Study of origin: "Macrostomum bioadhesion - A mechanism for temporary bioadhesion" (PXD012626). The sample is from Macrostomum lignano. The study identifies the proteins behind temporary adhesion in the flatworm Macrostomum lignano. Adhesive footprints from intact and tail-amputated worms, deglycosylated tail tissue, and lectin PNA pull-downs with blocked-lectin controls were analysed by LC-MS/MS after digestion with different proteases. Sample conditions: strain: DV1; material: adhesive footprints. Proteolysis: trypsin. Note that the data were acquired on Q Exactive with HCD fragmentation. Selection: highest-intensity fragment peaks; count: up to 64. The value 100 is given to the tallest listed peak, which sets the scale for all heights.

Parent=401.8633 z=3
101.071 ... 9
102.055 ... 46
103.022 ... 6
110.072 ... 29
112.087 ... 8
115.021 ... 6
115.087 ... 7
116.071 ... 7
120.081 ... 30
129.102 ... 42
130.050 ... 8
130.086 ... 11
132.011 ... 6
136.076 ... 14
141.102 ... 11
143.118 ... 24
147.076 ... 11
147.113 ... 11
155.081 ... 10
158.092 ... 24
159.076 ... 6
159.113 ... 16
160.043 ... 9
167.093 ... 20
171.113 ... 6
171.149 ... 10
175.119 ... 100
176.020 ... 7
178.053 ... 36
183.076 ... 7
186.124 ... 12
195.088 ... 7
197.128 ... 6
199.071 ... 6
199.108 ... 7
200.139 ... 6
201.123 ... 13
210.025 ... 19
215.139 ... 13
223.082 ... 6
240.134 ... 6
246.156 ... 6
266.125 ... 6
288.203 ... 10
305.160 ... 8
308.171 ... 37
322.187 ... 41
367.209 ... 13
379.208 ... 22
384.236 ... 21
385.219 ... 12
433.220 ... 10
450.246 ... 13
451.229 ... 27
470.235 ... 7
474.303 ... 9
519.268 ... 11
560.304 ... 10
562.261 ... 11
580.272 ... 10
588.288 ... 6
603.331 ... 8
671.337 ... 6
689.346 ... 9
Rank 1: (cam)-IHAASSEEFR, probability 0.65 or IH(cam)AASSEEFR, probability 0.20
Measured neutral mass: 1202.568 Da
Ion assignments, assuming the first: 175.12 [y1+] | 322.19 [y2+] | 451.23 [y3+] | 580.27 [y4+] | 171.11 [b1+] | 308.17 [b2+] | 379.21 [b3+] | 450.25 [b4+] | 158.09 [y1-NH3+] | 305.16 [y2-NH3+] | 433.22 [y3-H2O+] | 562.26 [y4-H2O+] | 519.27 [b5-H2O+] | 143.12 [a1+] | 159.08 [internal AS] | 102.06 [Imm-E] | 110.07 [Imm-H] | 112.09 [Imm-R-NH3] | 120.08 [Imm-F]